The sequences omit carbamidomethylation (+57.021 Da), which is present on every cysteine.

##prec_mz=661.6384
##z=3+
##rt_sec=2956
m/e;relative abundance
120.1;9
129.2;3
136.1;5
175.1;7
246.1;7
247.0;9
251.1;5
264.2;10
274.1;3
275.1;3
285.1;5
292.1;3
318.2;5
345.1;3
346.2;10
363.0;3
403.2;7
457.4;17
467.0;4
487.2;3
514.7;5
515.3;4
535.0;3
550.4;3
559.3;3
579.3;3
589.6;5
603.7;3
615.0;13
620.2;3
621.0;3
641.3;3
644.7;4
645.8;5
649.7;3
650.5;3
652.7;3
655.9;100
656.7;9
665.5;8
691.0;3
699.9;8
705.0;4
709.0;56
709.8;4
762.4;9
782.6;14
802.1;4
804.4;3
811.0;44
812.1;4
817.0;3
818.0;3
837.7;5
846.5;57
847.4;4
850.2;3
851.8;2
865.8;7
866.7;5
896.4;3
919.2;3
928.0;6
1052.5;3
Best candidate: QYAGFSTAEDSNAFYRR
Probability correct: 99%
Elemental formula: C87H123N25O29 | Explained intensity: 66% | Cleavages seen: 10 of 16 | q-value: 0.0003 | Neutral mass: 1981.893 Da
Explained peaks: 175.1 -> y1, 641.3 -> y4, 457.4 -> y7++, 615.0 -> y10++, 665.5 -> y11++, 709.0 -> y12++, 782.6 -> y13++, 811.0 -> y14++, 846.5 -> y15++, 928.0 -> y16++, 292.1 -> b2, 363.0 -> b3, 274.1 -> b2-H2O, 346.2 -> b3-NH3, 264.2 -> a2, 655.9 -> prec-H2O+++, 120.1 -> imm. F, 136.1 -> imm. Y

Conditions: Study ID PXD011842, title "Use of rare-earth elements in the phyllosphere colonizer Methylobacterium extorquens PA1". The analysed material came from Methylorubrum extorquens PA1. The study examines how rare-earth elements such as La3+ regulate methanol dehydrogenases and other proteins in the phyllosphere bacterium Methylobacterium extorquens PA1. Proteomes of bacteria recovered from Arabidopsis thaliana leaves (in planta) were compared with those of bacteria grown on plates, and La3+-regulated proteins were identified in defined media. Sample details: strain: PA1; material: bacterial cells. Protease: trypsin. Instrument used: Orbitrap Fusion. Fragmentation used: HCD. Fragments were measured at unit resolution, so match them within 0.5 m/z.